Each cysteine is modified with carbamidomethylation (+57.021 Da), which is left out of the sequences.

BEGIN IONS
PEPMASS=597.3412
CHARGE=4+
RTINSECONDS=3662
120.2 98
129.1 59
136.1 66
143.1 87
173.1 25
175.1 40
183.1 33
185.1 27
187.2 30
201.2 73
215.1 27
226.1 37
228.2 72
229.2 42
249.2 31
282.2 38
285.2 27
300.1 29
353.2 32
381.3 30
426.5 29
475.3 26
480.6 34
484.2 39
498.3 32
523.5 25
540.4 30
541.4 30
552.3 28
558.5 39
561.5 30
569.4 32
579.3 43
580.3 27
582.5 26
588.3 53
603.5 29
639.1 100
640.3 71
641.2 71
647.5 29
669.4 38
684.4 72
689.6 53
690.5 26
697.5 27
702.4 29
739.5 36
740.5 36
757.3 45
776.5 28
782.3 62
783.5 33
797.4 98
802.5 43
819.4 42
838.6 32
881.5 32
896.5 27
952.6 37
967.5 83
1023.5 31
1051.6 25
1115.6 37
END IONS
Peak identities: 175.1 [y1]; 228.2 [b2]; 285.2 [b5^2]; 426.5 [y11^3]; 540.4 [y4]; 552.3 [b5-17]; 569.4 [b5]; 639.1 [y11^2]; 640.3 [b6]; 669.4 [y5]; 739.5 [b7]; 782.3 [y6]; 783.5 [y6 isotope]; 881.5 [y7 or b9]; 952.6 [y8]; 1023.5 [y19^2]; 1051.6 [y9]
Ranking:
1) VKLDLAVAATQPQVAVLEDLHR: 0.99
Modified residues: none | Molecular formula: C106H180N30O32 | Theoretical neutral mass: 2385.3380 Da | Intensity explained: 27% | Organism: Exaiptasia diaphana | Measured neutral mass: 2385.336 Da | Order not fixed by the main ion series: V1-K2, D4-L5, A8-Q11, P12-Q13, A15-V16, D19-H21

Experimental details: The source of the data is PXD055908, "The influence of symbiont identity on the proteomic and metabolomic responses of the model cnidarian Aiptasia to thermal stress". Sample source (organism): Exaiptasia diaphana. Sample conditions: material: host tissue fraction (symbionts removed). The digesting enzyme was trypsin. Tandem mass spectra were obtained on Orbitrap Fusion Lumos by means of HCD fragmentation. Fragment tolerance: 0.5 m/z.